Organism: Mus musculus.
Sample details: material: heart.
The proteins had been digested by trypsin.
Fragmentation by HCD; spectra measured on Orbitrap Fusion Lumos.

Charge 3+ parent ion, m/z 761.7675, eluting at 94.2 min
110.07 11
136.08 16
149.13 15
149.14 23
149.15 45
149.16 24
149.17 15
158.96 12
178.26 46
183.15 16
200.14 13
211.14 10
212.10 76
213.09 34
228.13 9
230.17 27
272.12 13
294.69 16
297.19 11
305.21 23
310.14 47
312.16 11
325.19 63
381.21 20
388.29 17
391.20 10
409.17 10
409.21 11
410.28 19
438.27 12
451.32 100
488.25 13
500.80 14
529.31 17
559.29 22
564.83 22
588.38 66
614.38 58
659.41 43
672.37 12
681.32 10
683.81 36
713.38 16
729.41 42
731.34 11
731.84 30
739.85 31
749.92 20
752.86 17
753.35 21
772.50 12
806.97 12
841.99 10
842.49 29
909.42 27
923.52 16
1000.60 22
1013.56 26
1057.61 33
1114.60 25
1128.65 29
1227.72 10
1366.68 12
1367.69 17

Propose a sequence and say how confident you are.
IPNIYAIGDVVAGPMLAHK[TMTpro] - confident

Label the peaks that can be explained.
451.32: y(1), 588.38: y(2), 325.19: b(3), 659.41: y(3), 1057.61: y(7), 1128.65: y(8), 305.21: tag ion, 564.83: y(8)²⁺, 1000.60: y(6), 559.29: PNIYA internal, 749.92: y(12)²⁺, 410.28: a(4), 529.31: y(7)²⁺, 136.08: Y immonium, 923.52: y(15)²⁺, 294.69: y(2)²⁺, 183.15: a(2), 500.80: y(6)²⁺, 272.12: GDV internal, 488.25: PNIY internal, 772.50: y(4), 438.27: b(4), 672.37: b(6), 297.19: a(3), 110.07: H immonium, 211.14: b(2), 391.20: NIY internal, 1227.72: y(9), 841.99: y(14)²⁺, 228.13: VAG internal